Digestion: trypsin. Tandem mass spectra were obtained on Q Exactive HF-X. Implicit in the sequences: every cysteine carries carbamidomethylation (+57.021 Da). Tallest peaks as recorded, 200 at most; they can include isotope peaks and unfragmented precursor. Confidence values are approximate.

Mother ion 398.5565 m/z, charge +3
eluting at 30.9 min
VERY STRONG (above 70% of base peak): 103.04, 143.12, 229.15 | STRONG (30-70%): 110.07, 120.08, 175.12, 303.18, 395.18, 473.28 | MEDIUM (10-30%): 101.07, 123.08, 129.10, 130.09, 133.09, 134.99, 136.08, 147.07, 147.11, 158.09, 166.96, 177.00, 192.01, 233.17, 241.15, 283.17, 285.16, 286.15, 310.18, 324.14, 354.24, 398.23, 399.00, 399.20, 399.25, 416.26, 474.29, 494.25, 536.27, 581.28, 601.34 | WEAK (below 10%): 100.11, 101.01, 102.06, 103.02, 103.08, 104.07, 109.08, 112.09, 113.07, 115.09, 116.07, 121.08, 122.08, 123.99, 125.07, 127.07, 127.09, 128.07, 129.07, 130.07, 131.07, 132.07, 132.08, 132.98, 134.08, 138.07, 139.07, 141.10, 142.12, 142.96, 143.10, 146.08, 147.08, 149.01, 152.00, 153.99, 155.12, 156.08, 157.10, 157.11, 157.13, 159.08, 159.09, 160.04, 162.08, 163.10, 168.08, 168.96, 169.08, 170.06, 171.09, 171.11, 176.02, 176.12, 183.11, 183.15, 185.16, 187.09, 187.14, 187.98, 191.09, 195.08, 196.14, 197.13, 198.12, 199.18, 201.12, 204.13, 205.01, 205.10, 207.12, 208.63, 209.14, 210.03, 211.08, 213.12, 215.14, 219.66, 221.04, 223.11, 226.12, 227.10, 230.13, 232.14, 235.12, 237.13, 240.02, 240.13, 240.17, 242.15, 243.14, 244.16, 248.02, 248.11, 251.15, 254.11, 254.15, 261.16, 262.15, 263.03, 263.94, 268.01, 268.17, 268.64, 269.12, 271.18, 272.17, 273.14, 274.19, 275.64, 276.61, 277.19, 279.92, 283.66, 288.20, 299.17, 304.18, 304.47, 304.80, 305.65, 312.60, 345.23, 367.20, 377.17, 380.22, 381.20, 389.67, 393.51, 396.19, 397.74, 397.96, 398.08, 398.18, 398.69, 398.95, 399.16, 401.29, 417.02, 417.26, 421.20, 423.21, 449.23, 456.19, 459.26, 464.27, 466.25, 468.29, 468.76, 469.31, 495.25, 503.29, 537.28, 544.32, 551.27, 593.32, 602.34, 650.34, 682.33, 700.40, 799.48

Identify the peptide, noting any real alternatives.
AWHVVGAGLQR (prob. 99%)

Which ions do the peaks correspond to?
imm(Q) 101.07 | imm(H) 110.07 | imm(R-17) 112.09 | y1-18 157.11 | y1-17 158.09 | imm(W) 159.09 | y1 175.12 | y1 13C 176.12 | y3^2 208.63 | a2 230.13 | internal AGL 242.15 | internal VGAG 285.16 | y2-17 286.15 | internal GLQ 299.17 | y2 303.18 | y2 13C 304.18 | b3-18 377.17 | b3 395.18 | b3 13C 396.19 | y3 416.26 | internal WHV 423.21 | a4 466.25 | y9^2 468.76 | y4 473.28 | y4 13C 474.29 | b4 494.25 | b4 13C 495.25 | y5 544.32 | b5 593.32 | y6 601.34 | y6 13C 602.34 | b6 650.34 | y7 700.40 | y8 799.48

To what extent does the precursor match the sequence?
From the calculated m/z, 398.5561, an error of +1.0 ppm follows.